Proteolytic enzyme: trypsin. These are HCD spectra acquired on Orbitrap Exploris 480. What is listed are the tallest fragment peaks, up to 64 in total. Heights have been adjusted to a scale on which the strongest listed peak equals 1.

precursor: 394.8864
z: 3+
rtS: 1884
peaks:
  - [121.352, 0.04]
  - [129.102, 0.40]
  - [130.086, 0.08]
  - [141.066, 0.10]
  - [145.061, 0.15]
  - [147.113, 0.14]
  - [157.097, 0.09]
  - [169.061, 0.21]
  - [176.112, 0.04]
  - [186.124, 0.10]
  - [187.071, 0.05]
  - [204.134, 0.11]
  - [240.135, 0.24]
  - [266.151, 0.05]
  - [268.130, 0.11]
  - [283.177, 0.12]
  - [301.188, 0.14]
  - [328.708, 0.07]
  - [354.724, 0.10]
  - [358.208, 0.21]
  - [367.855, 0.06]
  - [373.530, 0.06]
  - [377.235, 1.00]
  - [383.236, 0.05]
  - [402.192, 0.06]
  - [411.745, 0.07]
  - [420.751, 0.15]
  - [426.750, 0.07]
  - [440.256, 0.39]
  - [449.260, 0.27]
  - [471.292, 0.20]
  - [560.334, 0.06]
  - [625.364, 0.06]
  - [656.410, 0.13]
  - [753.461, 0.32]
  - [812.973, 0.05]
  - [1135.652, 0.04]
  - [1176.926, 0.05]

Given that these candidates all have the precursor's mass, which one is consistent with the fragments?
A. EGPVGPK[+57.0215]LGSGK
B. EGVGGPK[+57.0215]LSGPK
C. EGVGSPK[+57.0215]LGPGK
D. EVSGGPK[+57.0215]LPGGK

Which one? C, EGVGSPK[+57.0215]LGPGK.

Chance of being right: 90%
Fragment assignments: 147.11 -> y1; 204.13 -> y2; 301.19 -> y3; 358.21 -> y4; 471.29 -> y5; 656.41 -> y6; 328.71 -> y6^2; 753.46 -> y7; 377.24 -> y7^2; 420.75 -> y8^2; 449.26 -> y9^2; 187.07 -> b2; 129.10 -> y1-H2O; 130.09 -> y1-NH3; 186.12 -> y2-H2O; 283.18 -> y3-H2O; 411.75 -> y8-H2O^2; 440.26 -> y9-H2O^2; 169.06 -> b2-H2O; 268.13 -> b3-H2O; 145.06 -> internal GS; 157.10 -> internal GV